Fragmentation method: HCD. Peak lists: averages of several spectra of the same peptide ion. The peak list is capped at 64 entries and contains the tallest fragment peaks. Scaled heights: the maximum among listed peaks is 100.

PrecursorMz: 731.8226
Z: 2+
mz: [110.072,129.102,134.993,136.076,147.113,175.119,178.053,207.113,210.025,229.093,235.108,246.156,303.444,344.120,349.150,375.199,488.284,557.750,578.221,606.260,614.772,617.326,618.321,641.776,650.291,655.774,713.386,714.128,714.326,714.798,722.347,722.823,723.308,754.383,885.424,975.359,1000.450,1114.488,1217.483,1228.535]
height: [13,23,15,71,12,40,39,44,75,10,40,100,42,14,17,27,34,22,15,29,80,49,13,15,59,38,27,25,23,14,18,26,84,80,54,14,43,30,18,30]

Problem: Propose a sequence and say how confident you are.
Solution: YANNDMHELEAR
Reliability: almost certain, 99%
Could also be: none

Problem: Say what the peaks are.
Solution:
246.16,y2
723.31,precursor-NH3²⁺
614.77,y10²⁺
754.38,y6
136.08,Y immonium
650.29,y11²⁺
885.42,y7
617.33,y5
207.11,a2
1000.45,y8
175.12,y1
235.11,b2
488.28,y4
1228.54,y10
1114.49,y9
606.26,y10-NH3²⁺
375.20,y3
722.82,precursor-H2O²⁺
557.75,y9²⁺
1217.48,b10
349.15,b3
578.22,b5
641.78,y11-NH3²⁺
975.36,b8
344.12,int NND
110.07,H immonium
618.32,y5 iso1
229.09,int NN

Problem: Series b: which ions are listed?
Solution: b2, b3, b5, b8 and b10.

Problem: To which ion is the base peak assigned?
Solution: The m/z 246.156 peak is y2, meaning the last 2 residues (AR), charge 1+.

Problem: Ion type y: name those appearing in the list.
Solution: y1, y2, y3, y4, y5, y6, y7, y8, y9, y10 and y11.